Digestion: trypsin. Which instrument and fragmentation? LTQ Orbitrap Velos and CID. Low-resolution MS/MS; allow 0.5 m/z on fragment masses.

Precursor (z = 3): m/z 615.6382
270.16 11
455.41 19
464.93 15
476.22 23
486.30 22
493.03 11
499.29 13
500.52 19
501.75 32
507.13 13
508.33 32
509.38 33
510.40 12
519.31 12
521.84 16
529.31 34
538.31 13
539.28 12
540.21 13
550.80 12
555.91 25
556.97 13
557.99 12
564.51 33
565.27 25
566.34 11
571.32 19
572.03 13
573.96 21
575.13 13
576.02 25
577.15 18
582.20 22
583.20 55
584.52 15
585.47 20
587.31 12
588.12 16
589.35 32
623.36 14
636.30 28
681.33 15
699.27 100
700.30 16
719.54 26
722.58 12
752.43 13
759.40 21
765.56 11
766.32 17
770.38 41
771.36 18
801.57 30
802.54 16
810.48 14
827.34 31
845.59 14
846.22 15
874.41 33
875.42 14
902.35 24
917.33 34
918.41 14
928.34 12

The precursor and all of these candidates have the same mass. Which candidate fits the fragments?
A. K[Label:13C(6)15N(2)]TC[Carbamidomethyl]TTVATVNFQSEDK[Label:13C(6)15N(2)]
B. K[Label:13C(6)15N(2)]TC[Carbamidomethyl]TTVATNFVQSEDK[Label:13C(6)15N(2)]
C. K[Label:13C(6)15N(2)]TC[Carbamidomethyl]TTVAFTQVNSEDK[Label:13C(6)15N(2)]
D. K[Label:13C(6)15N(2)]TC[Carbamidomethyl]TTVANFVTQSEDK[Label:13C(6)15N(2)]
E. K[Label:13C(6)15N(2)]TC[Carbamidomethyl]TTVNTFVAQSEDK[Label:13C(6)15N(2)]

C

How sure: confident, 99%
Peaks accounted for:
699.27	y6 or b6
583.20	b5-NH3 or y5-NH3
770.38	b7
917.33	b8
827.34	y7
486.30	y4
582.20	b5-H2O or y5-H2O
573.96	y10++ or b10++
771.36	b7 iso1
464.93	y8++
681.33	b6-H2O or y6-H2O
918.41	b8 iso1
623.36	y11++ or b11++
538.31	y9++
928.34	y8
270.16	y2